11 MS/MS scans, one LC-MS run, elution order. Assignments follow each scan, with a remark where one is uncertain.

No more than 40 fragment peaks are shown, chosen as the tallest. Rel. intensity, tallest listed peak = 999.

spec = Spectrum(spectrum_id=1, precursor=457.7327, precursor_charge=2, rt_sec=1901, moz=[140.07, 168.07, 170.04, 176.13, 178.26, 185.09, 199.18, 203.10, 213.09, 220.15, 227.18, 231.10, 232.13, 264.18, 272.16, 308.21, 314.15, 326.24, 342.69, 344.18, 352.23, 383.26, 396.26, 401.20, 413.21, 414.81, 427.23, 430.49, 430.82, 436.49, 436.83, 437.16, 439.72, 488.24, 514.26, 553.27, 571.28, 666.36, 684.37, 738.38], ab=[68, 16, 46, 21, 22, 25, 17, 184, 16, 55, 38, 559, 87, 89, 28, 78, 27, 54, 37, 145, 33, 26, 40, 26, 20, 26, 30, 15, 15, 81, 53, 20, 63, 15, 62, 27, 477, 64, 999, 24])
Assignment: TEIGSIHSA (99%)
Bonds covered: 7 of 8; Residues the ladder does not order: T1-E2
Assigned peaks:
| m/z | ion |
|---|---|
| 314.15 | y3 |
| 427.23 | y4 |
| 514.26 | y5 |
| 571.28 | y6 |
| 684.37 | y7 |
| 342.69 | y7++ |
| 231.10 | b2 |
| 344.18 | b3 |
| 401.20 | b4 |
| 488.24 | b5 |
| 738.38 | b7 |
| 413.21 | b8++ |
| 553.27 | y6-H2O |
| 666.36 | y7-H2O |
| 213.09 | b2-H2O |
| 203.10 | a2 |

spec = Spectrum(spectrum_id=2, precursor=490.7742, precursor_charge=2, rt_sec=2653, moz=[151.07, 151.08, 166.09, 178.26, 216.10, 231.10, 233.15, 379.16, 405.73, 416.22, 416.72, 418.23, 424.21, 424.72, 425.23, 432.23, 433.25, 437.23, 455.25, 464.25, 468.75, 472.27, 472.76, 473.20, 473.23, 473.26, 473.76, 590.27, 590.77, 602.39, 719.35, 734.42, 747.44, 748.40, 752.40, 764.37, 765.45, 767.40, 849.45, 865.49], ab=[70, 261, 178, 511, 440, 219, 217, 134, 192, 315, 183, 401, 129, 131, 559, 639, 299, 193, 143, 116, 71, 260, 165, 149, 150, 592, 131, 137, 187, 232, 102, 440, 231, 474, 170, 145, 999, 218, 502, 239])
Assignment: SQYKQLTI (98%)
Bonds covered: 4 of 7; Residues the ladder does not order: S1-Q2, K4-L6
Assigned peaks:
| m/z | ion |
|---|---|
| 233.15 | y2 |
| 602.39 | y5 |
| 765.45 | y6 |
| 216.10 | b2 |
| 379.16 | b3 |
| 748.40 | b6 |
| 849.45 | b7 |
| 425.23 | b7++ |
| 747.44 | y6-H2O |
| 416.22 | b7-H2O++ |
| 416.72 | b7-NH3++ |

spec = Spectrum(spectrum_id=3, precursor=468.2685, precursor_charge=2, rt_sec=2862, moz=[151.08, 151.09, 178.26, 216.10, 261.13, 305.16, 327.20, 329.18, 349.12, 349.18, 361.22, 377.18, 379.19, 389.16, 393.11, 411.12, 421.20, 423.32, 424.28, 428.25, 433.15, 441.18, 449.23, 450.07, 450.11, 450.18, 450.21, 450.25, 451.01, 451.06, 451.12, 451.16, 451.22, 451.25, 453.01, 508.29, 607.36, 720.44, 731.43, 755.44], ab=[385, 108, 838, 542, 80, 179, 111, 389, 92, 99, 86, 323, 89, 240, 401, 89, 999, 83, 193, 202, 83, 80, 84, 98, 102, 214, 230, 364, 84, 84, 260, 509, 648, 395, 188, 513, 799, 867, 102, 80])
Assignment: SQIVFRSV (99%)
Bonds covered: 4 of 7; Residues the ladder does not order: S1-Q2, R6-V8
Assigned peaks:
| m/z | ion |
|---|---|
| 361.22 | y3 |
| 508.29 | y4 |
| 607.36 | y5 |
| 720.44 | y6 |
| 216.10 | b2 |
| 329.18 | b3 |
| 428.25 | b4 |

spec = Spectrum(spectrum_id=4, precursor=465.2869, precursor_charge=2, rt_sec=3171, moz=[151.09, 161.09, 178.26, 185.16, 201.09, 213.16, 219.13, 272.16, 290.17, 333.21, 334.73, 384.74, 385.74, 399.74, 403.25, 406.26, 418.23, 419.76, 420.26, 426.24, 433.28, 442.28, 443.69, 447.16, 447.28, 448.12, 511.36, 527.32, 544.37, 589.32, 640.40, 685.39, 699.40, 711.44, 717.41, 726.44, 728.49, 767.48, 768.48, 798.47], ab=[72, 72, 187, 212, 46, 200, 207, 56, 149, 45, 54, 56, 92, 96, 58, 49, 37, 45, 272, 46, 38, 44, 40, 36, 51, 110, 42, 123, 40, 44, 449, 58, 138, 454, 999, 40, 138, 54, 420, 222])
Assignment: VIKDAIASL (99%)
Bonds covered: 6 of 8; Residues the ladder does not order: V1-I2, D4-A5
Assigned peaks:
| m/z | ion |
|---|---|
| 219.13 | y2 |
| 290.17 | y3 |
| 403.25 | y4 |
| 589.32 | y6 |
| 717.41 | y7 |
| 213.16 | b2 |
| 527.32 | b5 |
| 640.40 | b6 |
| 711.44 | b7 |
| 798.47 | b8 |
| 399.74 | b8++ |
| 272.16 | y3-H2O |
| 699.40 | y7-H2O |
| 185.16 | a2 |

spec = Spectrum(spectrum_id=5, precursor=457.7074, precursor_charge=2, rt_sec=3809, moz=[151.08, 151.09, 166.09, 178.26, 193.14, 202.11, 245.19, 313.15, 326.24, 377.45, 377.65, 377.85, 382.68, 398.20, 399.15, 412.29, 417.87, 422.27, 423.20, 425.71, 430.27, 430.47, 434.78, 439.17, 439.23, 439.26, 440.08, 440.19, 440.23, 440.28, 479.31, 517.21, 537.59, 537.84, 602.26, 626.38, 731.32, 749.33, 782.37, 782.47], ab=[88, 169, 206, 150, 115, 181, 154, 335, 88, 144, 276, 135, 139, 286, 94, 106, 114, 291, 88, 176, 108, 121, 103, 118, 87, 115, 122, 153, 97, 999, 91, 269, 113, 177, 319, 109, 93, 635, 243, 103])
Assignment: AAGPTGM[+15.9949]FF (90%)
Bonds covered: 3 of 8; Residues the ladder does not order: A1-T5, G6-M7
Assigned peaks:
| m/z | ion |
|---|---|
| 166.09 | y1 |
| 313.15 | y2 |
| 517.21 | y4 |
| 398.20 | b5 |
| 602.26 | b7 |
| 749.33 | b8 |
| 731.32 | b8-H2O |
| 425.71 | precursor-CH4SO++ |

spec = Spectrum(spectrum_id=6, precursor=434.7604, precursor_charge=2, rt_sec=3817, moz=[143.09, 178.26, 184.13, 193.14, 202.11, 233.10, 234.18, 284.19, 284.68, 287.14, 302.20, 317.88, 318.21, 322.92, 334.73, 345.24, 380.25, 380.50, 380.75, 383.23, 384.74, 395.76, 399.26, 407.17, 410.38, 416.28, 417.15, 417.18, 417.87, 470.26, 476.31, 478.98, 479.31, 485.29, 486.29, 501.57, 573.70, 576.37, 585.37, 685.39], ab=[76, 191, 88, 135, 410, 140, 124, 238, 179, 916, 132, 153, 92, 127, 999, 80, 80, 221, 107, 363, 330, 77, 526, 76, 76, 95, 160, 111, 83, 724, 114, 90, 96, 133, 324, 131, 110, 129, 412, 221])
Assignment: SVLVSPPAV (90%)
Bonds covered: 2 of 8; Residues the ladder does not order: S1-V4, P6-V9
Assigned peaks:
| m/z | ion |
|---|---|
| 383.23 | y4 |
| 470.26 | y5 |
| 399.26 | b4 |
| 486.29 | b5 |

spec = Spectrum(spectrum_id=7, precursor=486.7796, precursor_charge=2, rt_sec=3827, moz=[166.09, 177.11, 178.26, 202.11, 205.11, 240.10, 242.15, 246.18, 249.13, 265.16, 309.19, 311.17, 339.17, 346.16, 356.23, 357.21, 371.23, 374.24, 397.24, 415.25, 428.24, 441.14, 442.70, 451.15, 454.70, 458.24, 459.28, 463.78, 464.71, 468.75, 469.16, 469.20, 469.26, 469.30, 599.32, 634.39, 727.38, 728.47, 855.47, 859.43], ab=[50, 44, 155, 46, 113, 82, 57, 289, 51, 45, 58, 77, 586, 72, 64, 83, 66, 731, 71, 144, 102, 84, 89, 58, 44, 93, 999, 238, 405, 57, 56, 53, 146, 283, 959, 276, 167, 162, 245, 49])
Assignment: [-17.0265]-QQVFIQKV (99%)
Bonds covered: 5 of 7; Residues the ladder does not order: Q1-Q2, F4-I5
Assigned peaks:
| m/z | ion |
|---|---|
| 246.18 | y2 |
| 374.24 | y3 |
| 634.39 | y5 |
| 240.10 | b2 |
| 339.17 | b3 |
| 599.32 | b5 |
| 727.38 | b6 |
| 855.47 | b7 |
| 428.24 | b7++ |
| 356.23 | y3-H2O |
| 357.21 | y3-NH3 |
| 309.19 | y5-NH3++ |
| 311.17 | a3 |
| 242.15 | int. IQ |

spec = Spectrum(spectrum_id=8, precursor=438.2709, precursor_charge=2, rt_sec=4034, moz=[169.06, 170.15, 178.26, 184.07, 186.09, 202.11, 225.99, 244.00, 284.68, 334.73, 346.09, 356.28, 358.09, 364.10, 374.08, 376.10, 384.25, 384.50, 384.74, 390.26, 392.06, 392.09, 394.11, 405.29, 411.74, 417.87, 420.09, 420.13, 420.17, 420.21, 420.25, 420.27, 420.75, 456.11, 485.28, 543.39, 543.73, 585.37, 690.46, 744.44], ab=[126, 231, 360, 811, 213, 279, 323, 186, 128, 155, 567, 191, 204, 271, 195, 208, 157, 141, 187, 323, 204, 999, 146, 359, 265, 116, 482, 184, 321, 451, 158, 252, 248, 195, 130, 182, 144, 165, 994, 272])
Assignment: GQFKIGLI (90%)
Bonds covered: 3 of 7; Residues the ladder does not order: G1-Q2, K4-L7
Assigned peaks:
| m/z | ion |
|---|---|
| 543.39 | y5 |
| 690.46 | y6 |
| 186.09 | b2 |
| 744.44 | b7 |
| 169.06 | b2-NH3 |

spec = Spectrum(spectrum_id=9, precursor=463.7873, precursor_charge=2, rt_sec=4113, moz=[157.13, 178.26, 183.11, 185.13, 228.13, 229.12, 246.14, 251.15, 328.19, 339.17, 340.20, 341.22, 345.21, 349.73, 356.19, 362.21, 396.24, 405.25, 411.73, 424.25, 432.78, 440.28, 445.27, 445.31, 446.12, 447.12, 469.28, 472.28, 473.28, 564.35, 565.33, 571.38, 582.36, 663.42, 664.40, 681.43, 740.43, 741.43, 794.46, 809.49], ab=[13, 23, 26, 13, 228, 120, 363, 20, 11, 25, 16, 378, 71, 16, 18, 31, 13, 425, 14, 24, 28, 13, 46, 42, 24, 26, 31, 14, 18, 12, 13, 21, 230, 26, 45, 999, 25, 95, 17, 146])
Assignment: QQVILVQV (99%)
Bonds covered: 5 of 7; Residues the ladder does not order: Q1-V3
Assigned peaks:
| m/z | ion |
|---|---|
| 246.14 | y2 |
| 345.21 | y3 |
| 571.38 | y5 |
| 356.19 | b3 |
| 469.28 | b4 |
| 582.36 | b5 |
| 681.43 | b6 |
| 809.49 | b7 |
| 228.13 | y2-H2O |
| 229.12 | y2-NH3 |
| 328.19 | y3-NH3 |
| 440.28 | y4-H2O |
| 339.17 | b3-NH3 |
| 564.35 | b5-H2O |
| 565.33 | b5-NH3 |
| 663.42 | b6-H2O |
| 664.40 | b6-NH3 |
| 341.22 | int. QVI |

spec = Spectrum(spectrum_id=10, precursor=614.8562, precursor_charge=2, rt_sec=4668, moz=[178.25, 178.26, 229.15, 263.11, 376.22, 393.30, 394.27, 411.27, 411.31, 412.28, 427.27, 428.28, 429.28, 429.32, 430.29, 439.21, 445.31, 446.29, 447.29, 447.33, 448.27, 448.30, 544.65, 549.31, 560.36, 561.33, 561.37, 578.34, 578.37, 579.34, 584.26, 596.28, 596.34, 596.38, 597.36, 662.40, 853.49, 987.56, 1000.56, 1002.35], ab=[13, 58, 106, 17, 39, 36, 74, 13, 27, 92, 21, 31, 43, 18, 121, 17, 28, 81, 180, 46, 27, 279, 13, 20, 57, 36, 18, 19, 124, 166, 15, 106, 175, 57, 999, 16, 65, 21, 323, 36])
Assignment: IQDLNRIFPL (90%)
Bonds covered: 4 of 9; Residues the ladder does not order: I1-Q2, D3-I7
Assigned peaks:
| m/z | ion |
|---|---|
| 229.15 | y2 |
| 376.22 | y3 |
| 987.56 | y8 |
| 853.49 | b7 |
| 1000.56 | b8 |
| 549.31 | b9++ |

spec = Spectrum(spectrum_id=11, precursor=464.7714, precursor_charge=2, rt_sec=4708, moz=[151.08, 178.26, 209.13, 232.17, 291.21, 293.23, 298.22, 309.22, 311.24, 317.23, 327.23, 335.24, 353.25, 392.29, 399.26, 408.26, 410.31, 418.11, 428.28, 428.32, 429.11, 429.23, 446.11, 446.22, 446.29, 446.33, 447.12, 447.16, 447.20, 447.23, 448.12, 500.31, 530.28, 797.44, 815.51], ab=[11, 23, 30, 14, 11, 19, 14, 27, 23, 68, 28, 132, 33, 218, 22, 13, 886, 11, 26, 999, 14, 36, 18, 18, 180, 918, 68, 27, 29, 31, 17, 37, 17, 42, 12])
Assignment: SLDLTGPLL (45%); or SIIDTPGIL (25%)
Assigned peaks for the leading candidate:
| m/z | ion |
|---|---|
| 399.26 | y4 |
| 500.31 | y5 |
| 429.23 | b4 |
| 530.28 | b5 |
| 797.44 | b8 |

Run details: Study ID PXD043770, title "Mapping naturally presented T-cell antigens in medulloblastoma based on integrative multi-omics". The sample was prepared from Homo sapiens. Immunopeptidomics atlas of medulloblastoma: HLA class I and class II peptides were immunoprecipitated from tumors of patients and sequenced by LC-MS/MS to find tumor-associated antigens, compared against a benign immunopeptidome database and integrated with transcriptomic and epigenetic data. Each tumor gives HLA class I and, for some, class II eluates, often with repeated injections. Sample details: material: brain tumor tissue; clinical group: medulloblastoma; extract: HLA class I immunoprecipitation (W6/32). Protease digestion: not performed. Which instrument and fragmentation? Orbitrap Fusion Lumos and CID.